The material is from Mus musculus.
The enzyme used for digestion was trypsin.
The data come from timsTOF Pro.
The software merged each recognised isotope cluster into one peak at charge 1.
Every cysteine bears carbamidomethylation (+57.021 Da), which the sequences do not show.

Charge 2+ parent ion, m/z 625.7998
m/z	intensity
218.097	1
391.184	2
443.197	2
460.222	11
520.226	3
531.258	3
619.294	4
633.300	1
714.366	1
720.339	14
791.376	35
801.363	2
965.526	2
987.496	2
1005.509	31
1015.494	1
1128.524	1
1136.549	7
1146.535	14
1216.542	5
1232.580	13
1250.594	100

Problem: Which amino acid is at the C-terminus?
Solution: Lysine (K).

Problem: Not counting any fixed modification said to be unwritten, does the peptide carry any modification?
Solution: Yes, list hydroxyisobutyrylation on K3.

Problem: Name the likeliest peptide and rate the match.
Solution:
1. NMK(hib)ATVEDEK: 0.90

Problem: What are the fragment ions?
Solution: 218.097 a2; 391.184 y3; 443.197 b3-NH3; 460.222 b3; 520.226 y4; 531.258 b4; 619.294 y5; 720.339 y6; 791.376 y7; 987.496 y8-H2O; 1005.509 y8; 1136.549 y9; 1250.594 parent

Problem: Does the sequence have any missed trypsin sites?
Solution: There are none.